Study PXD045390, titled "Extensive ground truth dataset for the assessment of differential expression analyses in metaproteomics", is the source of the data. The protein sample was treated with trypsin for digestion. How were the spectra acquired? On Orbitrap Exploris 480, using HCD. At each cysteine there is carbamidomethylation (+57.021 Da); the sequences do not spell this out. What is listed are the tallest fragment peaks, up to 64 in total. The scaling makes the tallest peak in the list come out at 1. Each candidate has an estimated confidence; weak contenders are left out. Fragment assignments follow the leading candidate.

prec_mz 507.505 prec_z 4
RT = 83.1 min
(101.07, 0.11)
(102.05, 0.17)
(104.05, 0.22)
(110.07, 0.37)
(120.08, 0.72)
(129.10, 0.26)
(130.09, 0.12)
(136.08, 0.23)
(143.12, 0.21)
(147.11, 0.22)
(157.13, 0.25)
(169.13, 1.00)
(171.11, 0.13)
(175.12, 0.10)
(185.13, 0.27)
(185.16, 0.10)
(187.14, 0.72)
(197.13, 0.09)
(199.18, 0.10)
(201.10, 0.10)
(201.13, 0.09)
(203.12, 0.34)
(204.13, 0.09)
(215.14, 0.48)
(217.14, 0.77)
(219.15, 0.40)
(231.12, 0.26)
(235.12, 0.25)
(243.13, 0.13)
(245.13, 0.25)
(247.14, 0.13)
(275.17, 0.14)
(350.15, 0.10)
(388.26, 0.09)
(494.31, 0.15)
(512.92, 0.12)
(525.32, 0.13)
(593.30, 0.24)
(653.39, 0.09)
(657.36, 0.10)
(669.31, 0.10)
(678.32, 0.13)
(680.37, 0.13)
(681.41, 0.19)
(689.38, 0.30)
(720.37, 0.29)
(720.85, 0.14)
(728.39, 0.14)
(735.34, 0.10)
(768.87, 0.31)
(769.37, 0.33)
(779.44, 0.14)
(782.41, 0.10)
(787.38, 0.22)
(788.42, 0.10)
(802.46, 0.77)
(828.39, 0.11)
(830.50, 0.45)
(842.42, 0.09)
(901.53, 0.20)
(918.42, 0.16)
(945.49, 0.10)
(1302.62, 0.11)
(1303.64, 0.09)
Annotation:
a2+ 217.14
imm F 120.08
imm H 110.07
y13++ M+1 769.37
y13++ 768.87
y1-H2O+ 129.10
b2+ 245.13
imm Y 136.08
imm M 104.05
y1+ 147.11
imm E 102.05
y3+ 275.17
y5+ 525.32
y13+++ 512.92
y1-NH3+ 130.09
y11+ 1302.62
imm Q 101.07
y7+ 782.41
y8+ 945.49
PHD internal 350.15
y14++ 842.42
y2+ 204.13
y4+ 388.26
Interpretation: LMVFPHDIEYEQHLAGK 99%
Formula: C93H139N23O26S | Theoretical neutral mass: 2025.9982 Da | Share of listed intensity explained: 35% | Backbone bonds with an ion: 11 of 16